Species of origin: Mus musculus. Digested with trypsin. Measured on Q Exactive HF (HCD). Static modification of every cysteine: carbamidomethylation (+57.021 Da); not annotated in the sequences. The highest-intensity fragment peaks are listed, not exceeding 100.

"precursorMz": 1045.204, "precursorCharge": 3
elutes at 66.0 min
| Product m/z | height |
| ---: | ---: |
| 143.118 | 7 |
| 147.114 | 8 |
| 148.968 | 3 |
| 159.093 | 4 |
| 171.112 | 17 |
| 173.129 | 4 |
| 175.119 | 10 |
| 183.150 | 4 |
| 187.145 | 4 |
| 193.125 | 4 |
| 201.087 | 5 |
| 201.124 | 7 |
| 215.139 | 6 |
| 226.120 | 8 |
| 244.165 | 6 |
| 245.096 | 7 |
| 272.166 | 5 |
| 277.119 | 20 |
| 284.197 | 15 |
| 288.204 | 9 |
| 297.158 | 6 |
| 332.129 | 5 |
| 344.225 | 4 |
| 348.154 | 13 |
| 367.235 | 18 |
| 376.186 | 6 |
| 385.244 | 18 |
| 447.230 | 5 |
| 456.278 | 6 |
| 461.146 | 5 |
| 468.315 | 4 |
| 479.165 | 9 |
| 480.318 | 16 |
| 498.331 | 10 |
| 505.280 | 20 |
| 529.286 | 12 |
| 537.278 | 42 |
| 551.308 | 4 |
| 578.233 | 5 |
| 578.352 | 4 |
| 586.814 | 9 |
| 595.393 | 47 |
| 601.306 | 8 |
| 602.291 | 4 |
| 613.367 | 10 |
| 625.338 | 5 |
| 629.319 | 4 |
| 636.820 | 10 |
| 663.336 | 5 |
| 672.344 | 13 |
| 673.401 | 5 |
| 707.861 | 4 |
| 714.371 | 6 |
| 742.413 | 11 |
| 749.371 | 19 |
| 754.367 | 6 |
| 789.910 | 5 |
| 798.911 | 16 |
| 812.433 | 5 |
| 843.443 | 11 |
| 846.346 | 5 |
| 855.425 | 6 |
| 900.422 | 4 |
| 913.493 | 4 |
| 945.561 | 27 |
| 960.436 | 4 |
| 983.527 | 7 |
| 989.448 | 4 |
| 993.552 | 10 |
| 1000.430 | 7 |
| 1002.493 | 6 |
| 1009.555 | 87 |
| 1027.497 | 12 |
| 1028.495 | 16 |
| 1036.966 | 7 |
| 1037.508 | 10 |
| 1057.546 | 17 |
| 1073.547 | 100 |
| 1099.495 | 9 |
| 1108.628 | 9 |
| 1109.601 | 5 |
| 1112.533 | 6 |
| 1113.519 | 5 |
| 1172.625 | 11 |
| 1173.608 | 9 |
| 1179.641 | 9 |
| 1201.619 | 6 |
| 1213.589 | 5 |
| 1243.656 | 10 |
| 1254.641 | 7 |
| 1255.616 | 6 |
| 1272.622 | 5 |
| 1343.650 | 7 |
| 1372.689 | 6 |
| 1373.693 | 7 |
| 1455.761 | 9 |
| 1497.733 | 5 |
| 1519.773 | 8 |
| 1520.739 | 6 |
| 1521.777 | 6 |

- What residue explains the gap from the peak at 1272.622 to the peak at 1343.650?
  The spacing comes out at 71.028. That corresponds to alanine (A), residue mass 71.037.

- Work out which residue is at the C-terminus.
  Arginine (R)

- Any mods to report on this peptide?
  Yes - oxidation on M23 and oxidation on M25.

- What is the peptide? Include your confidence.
  AVLTIDETGTEAAAATVFEAVPM[Oxidation]SM[Oxidation]PPILR
Confidence: 0.90

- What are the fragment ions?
  175.119,y1
288.204,y2
595.393,y5
1073.547,y9
537.278,y9^2
1172.625,y10
586.814,y10^2
1243.656,y11
1372.689,y12
1519.773,y13
171.112,b2
284.197,b3
385.244,b4
498.331,b5
613.367,b6
843.443,b8
1272.622,b13
1343.650,b14
812.433,y7-NH3
1009.555,y9-CH4SO
505.280,y9-CH4SO^2
1455.761,y13-CH4SO
367.235,b4-H2O
480.318,b5-H2O
1112.533,b11-H2O
1254.641,b13-H2O
1497.733,b16-H2O
143.118,a2
332.129,int PM[Oxidation]S
348.154,int FEA
376.186,int VFE
479.165,int PM[Oxidation]SM[Oxidation]
1373.693,y12 13C

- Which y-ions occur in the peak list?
  y1, y2, y5, y9, y10, y11, y12 and y13.